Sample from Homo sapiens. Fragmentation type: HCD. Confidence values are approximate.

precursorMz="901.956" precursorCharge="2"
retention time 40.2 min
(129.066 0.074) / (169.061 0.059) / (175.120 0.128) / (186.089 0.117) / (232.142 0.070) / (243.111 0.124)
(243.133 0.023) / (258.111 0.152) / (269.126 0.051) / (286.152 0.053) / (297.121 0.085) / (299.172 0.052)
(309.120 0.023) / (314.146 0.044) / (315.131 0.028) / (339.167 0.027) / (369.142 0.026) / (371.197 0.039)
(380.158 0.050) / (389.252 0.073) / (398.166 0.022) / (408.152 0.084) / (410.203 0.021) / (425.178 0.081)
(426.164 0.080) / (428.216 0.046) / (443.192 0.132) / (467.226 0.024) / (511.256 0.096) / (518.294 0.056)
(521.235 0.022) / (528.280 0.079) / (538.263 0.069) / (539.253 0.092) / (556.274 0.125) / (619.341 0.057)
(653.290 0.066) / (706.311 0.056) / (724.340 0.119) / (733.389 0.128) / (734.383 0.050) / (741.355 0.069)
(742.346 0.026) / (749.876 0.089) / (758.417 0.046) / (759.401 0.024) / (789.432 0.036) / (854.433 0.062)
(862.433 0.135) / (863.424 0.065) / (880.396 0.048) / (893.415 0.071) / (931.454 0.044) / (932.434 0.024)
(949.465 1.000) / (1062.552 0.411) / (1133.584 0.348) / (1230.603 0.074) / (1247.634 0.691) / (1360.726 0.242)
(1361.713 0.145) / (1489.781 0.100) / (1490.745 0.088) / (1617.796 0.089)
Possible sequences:
  GQGAEINAISENTETLR [99%]
Modified residues: none; Formula: C73H123N23O30; Share of listed intensity explained: 81%; Backbone bonds with an ion: 14 of 16; Protein match: Thrombospondin-2 (THBS2, P35442); Species: Homo sapiens; Order taken from the database: G1-Q2, T15-L16
Labelled peaks:
(129.066 0.074) "int(GA)" / (169.061 0.059) "b2-NH3" / (175.120 0.128) "y1" / (186.089 0.117) "b2" / (232.142 0.070) "n/a" / (243.111 0.124) "b3"
(243.133 0.023) "int(EI)" / (258.111 0.152) "int(GAE)" / (269.126 0.051) "n/a" / (286.152 0.053) "a4" / (297.121 0.085) "b4-NH3" / (299.172 0.052) "int(INA)"
(309.120 0.023) "n/a" / (314.146 0.044) "b4" / (315.131 0.028) "n/a" / (339.167 0.027) "n/a" / (369.142 0.026) "n/a" / (371.197 0.039) "int(GAEI)"
(380.158 0.050) "n/a" / (389.252 0.073) "y3" / (398.166 0.022) "n/a" / (408.152 0.084) "n/a" / (410.203 0.021) "n/a" / (425.178 0.081) "b5-H2O"
(426.164 0.080) "b5-NH3" / (428.216 0.046) "int(AEIN)" / (443.192 0.132) "b5" / (467.226 0.024) "n/a" / (511.256 0.096) "n/a" / (518.294 0.056) "y4"
(521.235 0.022) "n/a" / (528.280 0.079) "a6" / (538.263 0.069) "b6-H2O" / (539.253 0.092) "b6-NH3" / (556.274 0.125) "b6" / (619.341 0.057) "y5"
(653.290 0.066) "b7-NH3" / (706.311 0.056) "n/a" / (724.340 0.119) "b8-NH3" / (733.389 0.128) "y6" / (734.383 0.050) "n/a" / (741.355 0.069) "b8"
(742.346 0.026) "n/a" / (749.876 0.089) "n/a" / (758.417 0.046) "n/a" / (759.401 0.024) "n/a" / (789.432 0.036) "n/a" / (854.433 0.062) "b9"
(862.433 0.135) "y7" / (863.424 0.065) "n/a" / (880.396 0.048) "n/a" / (893.415 0.071) "n/a" / (931.454 0.044) "y8-H2O" / (932.434 0.024) "y8-NH3"
(949.465 1.000) "y8" / (1062.552 0.411) "y9" / (1133.584 0.348) "y10" / (1230.603 0.074) "y11-NH3" / (1247.634 0.691) "y11" / (1360.726 0.242) "y12"
(1361.713 0.145) "n/a" / (1489.781 0.100) "y13" / (1490.745 0.088) "n/a" / (1617.796 0.089) "y15"